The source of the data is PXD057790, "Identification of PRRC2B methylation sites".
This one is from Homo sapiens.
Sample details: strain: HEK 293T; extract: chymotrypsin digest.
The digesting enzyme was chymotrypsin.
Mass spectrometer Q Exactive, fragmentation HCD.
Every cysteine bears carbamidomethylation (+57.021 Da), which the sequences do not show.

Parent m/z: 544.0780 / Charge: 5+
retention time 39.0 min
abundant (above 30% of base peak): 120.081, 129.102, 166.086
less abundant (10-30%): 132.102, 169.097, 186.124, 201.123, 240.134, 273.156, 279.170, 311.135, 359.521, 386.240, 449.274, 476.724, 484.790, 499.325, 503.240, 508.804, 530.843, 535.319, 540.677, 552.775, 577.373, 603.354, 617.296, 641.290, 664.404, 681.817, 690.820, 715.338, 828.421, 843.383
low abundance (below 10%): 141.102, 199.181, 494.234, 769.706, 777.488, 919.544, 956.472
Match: EKHEDANKAVEEMNGKEISGKIIF
Chance of being right: 0.90
Elemental formula: C117H190N32O40S
Explained intensity: 56%
Backbone bonds with an ion: 8 of 23
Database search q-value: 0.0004
Taxon: Homo sapiens
Observed mass: 2715.354 Da
Fragment ions: 120.08 Imm-F | 166.09 y1 | 186.12 internal GK | 201.12 internal IS | 240.13 b2-18 | 273.16 internal SGK | 279.17 y2 | 311.14 b5-18(2+) | 386.24 internal ISGK | 476.72 b8(2+) | 503.24 b9-18(2+) | 508.80 y9-18(2+) | 540.68 p-17(5+) | 552.78 b10-18(2+) | 577.37 y5 | 603.35 y11(2+) | 617.30 b11-18(2+) | 664.40 y6 | 681.82 b12-18(2+) | 690.82 b12(2+) | 777.49 y7